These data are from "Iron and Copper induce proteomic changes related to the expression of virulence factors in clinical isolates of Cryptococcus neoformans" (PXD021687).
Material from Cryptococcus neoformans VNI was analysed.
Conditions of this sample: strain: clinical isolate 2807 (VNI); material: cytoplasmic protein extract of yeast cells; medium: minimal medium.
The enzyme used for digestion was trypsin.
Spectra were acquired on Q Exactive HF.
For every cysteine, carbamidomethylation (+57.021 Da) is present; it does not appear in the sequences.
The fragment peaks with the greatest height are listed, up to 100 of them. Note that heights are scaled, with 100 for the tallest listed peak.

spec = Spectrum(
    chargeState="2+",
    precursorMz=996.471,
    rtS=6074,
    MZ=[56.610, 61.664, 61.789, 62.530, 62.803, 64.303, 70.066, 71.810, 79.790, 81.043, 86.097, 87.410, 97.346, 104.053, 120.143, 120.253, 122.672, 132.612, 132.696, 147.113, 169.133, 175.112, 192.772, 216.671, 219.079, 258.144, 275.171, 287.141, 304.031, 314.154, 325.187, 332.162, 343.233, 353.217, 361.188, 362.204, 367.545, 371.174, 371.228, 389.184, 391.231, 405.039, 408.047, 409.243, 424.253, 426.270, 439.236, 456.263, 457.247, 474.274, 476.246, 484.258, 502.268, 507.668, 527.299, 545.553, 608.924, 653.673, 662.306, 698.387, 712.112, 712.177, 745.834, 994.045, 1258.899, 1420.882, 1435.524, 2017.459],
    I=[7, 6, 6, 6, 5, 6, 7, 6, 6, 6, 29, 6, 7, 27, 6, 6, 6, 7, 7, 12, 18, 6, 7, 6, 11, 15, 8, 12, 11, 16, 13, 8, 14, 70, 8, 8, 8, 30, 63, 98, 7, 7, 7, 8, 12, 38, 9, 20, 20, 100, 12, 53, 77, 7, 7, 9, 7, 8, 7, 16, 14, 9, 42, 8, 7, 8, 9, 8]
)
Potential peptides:
#1 MSLGLPVGAVMNCADNSGAK, probability 99%
Share of listed intensity explained: 59%; Source protein: Large subunit ribosomal protein L23 (CNAG_01976, J9W225); Order not shown by the fragments: M1-S2, P6-V7, G8-C13, A14-D15, G18-A19
Fragment ions:
70.066,imm(P)
86.097,imm(L/I)
104.053,imm(M)
147.113,y1
219.079,b2
258.144,y3-NH3
275.171,y3
314.154,b3-H2O
325.187,int. PVGA
332.162,b3
361.188,a4
362.204,y4
371.174,b4-H2O
371.228,int. SLGL
389.184,b4
424.253,int. PVGAV
474.274,a5
476.246,y5
484.258,b5-H2O
502.268,b5
662.306,y7
698.387,b7
745.834,y15 2+